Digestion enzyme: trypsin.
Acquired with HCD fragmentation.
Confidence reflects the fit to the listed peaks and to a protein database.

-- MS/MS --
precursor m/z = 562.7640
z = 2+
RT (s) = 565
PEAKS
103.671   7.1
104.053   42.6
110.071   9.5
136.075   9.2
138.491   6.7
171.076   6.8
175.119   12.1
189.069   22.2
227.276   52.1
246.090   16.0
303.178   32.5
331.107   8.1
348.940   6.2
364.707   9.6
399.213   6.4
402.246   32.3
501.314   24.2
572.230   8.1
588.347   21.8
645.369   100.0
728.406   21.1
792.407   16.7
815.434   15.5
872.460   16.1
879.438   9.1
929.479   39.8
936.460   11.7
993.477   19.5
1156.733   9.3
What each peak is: 175.119 [y1 +R] | 303.178 [y3 +GA] | 402.246 [y4 +V] | 501.314 [y5 +V] | 588.347 [y6 +S] | 645.369 [y7 +G] | 792.407 [y8 +M(ox)] | 879.438 [y9 +S] | 936.460 [y10 +G] | 993.477 [y11 +G] | 189.069 [b2 +MG] | 246.090 [b3 +G] | 728.406 [y8-CH4SO] | 815.434 [y9-CH4SO] | 872.460 [y10-CH4SO] | 929.479 [y11-CH4SO] | 104.053 [immonium M]
Candidates, best first: {"MGGSM(ox)GSVVGAR": "very strong"}
Modified residues: oxidation on M5 | Calculated monoisotopic mass: 1123.5114 Da | Error: +1.8 ppm | Bonds covered: 10 of 11 | Observed mass: 1123.513 Da | Order not fixed by the main ion series: G10-A11